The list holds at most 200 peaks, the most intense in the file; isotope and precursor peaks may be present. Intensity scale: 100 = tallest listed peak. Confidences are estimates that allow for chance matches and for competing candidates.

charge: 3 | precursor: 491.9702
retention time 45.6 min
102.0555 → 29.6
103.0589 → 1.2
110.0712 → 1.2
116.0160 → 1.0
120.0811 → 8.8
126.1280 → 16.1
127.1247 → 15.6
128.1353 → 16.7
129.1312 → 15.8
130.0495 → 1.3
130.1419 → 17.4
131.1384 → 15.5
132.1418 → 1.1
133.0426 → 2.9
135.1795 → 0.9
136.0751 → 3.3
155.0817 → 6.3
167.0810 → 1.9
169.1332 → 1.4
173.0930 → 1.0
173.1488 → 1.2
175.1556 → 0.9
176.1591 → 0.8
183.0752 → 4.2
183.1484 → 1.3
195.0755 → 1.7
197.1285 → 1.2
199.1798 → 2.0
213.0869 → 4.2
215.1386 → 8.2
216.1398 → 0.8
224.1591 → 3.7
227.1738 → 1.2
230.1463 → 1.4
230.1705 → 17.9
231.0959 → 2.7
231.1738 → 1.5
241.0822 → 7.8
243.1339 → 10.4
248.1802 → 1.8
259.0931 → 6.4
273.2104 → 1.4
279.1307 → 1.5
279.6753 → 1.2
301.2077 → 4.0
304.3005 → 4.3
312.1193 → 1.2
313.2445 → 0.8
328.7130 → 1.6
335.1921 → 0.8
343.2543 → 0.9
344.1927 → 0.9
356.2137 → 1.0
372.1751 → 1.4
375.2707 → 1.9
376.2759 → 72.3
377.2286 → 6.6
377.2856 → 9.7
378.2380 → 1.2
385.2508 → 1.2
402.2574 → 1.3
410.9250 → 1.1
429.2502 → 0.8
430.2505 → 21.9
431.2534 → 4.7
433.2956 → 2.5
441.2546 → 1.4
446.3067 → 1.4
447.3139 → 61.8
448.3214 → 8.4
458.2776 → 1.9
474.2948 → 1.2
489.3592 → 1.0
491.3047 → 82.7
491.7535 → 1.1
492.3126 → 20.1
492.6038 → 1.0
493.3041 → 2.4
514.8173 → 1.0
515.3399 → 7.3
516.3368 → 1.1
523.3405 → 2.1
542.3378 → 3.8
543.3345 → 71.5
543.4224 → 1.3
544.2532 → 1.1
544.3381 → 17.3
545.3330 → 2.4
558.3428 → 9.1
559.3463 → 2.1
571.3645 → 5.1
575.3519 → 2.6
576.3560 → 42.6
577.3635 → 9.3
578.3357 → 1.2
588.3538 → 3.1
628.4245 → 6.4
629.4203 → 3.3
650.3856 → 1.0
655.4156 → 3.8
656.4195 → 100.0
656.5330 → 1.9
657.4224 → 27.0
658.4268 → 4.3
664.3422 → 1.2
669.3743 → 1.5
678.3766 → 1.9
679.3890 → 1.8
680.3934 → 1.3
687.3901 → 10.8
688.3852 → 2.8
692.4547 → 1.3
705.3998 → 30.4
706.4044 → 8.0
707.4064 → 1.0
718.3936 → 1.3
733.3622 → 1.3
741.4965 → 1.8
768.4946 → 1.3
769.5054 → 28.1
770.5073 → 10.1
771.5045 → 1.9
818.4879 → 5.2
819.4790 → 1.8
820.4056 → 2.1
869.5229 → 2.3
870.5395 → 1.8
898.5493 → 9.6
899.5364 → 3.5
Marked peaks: 656.4195 b4+ | 376.2759 y1+ | 543.3345 b3+ | 447.3139 y2+ | 576.3560 y3+ | 705.3998 y4+ | 102.0555 imm E | 769.5054 b5+ | 657.4224 b4+ 13C | 430.2505 b2+ | 230.1705 tag ion | 130.1419 reporter | 544.3381 b3+ 13C | 128.1353 reporter | 126.1280 reporter | 129.1312 reporter | 127.1247 reporter | 131.1384 reporter | 687.3901 y4-H2O+ | 243.1339 EL internal | 770.5073 b5+ 13C | 898.5493 b6+ | 577.3635 y3+ 13C | 558.3428 y3-H2O+ | 448.3214 y2+ 13C | 215.1386 EL-CO internal | 706.4044 y4+ 13C | 241.0822 EE-H2O internal | 515.3399 a3+ | 628.4245 a4+ | 259.0931 EE internal | 818.4879 y5+ | 431.2534 b2+ 13C | 658.4268 b4+ 13C2 | 301.2077 b1+ | 224.1591 y2++ | 231.0959 EE-CO internal | 559.3463 y3-H2O+ 13C | 199.1798 LL-CO internal | 771.5045 b5+ 13C2 | 231.1738 tag ion 13C | 372.1751 LEE internal | 273.2104 a1+ | 402.2574 a2+ | 279.6753 y3-H2O++ | 227.1738 LL internal | 103.0589 imm E 13C | 132.1418 reporter 13C | 707.4064 y4+ 13C2 | 216.1398 EL-CO internal 13C
First choice: (+229.16)-AELLLEEAK(+229.16)
Probability: 99%
Modifications: a TMT 6/10/11-plex tag on the N-terminus and a TMT 6/10/11-plex tag on K9; Chemical formula: C61[13C]8H118N12[15N]2O20; Theoretical neutral mass: 1472.8856 Da; Precursor error: +2.2 ppm; Cleavages seen: 8 of 8; Taxon: Rattus norvegicus; Observed mass: 1472.889 Da

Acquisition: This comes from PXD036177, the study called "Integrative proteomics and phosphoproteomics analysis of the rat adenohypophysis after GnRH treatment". Source organism: Rattus norvegicus. Sample details: material: adenohypophysis; multiplexed conditions: negative control and GnRH (gonadorelin) treated. Digested with trypsin. Acquisition: HCD on Q Exactive HF.